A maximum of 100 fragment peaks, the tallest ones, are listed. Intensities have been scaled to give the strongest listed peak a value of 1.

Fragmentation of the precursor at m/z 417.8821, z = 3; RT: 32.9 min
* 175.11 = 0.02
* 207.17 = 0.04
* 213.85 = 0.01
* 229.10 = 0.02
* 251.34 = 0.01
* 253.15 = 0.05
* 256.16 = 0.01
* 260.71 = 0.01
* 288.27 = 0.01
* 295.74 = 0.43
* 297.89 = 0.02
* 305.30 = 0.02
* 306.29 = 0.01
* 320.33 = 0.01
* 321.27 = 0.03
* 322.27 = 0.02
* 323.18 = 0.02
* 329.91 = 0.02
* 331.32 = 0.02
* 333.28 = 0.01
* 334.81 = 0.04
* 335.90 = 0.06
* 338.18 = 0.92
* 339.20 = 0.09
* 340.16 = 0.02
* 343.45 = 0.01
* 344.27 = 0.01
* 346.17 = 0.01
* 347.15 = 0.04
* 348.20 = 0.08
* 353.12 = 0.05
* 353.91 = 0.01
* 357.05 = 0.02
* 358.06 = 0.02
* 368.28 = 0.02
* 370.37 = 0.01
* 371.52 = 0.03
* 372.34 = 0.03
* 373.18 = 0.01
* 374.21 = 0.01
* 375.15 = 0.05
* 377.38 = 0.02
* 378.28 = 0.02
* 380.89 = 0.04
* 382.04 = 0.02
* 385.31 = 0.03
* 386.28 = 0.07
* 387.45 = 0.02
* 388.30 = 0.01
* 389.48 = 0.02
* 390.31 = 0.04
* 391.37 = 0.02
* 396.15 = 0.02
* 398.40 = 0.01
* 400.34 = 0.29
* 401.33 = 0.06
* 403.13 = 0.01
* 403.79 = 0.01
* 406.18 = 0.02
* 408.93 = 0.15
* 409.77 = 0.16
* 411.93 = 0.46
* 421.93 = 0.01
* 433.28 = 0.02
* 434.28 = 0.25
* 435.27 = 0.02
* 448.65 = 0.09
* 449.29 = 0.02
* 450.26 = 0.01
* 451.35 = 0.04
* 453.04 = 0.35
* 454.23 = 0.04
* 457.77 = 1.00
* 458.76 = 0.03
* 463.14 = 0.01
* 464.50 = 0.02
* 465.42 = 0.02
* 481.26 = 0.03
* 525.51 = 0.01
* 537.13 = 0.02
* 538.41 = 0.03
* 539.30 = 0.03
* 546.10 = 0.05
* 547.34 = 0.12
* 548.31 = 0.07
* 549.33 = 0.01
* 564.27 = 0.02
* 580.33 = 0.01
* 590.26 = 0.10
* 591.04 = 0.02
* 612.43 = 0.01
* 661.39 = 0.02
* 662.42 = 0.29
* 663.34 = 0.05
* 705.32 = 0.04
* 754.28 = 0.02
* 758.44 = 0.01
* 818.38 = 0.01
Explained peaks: {"175.11": "y1", "338.18": "y2", "453.04": "y3", "590.26": "y4", "295.74": "y4++", "705.32": "y5", "353.12": "y5++", "409.77": "y6++", "434.28": "b1", "547.34": "b2", "662.42": "b3", "400.34": "b4++", "457.77": "b5++", "539.30": "b6++", "448.65": "b5-H2O++", "411.93": "prec-H2O+++", "435.27": "b1 13C", "454.23": "y3 13C", "663.34": "b3 13C"}
Call: [+304.2071]-ELDHDYR [very high]
Mods: a TMTpro tag on the N-terminus
Monoisotopic mass: 1250.6216 Da
Share of listed intensity explained: 70%
Measured neutral mass: 1250.624 Da

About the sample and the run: Source organism: Drosophila melanogaster. Sample details: material: larval brain; extract: streptavidin pull-down of biotinylated proteins. The protease here was trypsin. The instrument in this experiment was Orbitrap Fusion Lumos; ions were fragmented by CID. Fragment tolerance: 0.5 m/z.